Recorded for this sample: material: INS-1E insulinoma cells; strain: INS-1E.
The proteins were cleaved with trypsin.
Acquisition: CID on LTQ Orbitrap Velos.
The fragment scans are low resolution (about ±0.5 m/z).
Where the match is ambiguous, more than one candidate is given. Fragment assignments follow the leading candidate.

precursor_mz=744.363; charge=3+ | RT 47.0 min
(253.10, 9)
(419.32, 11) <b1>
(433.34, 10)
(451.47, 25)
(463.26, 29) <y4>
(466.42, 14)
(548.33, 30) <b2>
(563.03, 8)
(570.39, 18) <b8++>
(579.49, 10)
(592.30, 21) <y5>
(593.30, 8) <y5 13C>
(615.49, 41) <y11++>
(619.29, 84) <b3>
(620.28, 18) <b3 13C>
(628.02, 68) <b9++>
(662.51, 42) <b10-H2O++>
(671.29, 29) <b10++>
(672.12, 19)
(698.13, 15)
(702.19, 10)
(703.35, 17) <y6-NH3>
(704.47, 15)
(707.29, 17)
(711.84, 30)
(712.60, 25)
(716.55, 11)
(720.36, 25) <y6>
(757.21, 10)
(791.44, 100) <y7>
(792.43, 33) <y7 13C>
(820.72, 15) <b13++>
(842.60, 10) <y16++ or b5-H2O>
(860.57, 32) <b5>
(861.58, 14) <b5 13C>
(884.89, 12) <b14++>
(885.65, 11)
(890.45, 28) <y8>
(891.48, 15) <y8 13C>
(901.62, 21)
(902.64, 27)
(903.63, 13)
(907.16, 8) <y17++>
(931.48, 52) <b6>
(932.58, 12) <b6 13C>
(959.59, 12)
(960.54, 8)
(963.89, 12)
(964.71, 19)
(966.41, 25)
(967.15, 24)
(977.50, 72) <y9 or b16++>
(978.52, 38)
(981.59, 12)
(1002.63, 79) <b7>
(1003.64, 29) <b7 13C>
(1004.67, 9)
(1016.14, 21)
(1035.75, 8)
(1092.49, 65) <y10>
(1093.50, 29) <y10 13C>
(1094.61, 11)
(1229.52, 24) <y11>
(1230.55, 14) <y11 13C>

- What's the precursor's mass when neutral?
  The neutral mass is 2230.067 Da, from (m/z − 1.00728) × 3.

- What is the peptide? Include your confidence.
  - [+304.2054]-NEAIQAAHDSVAQEGQCR [0.99]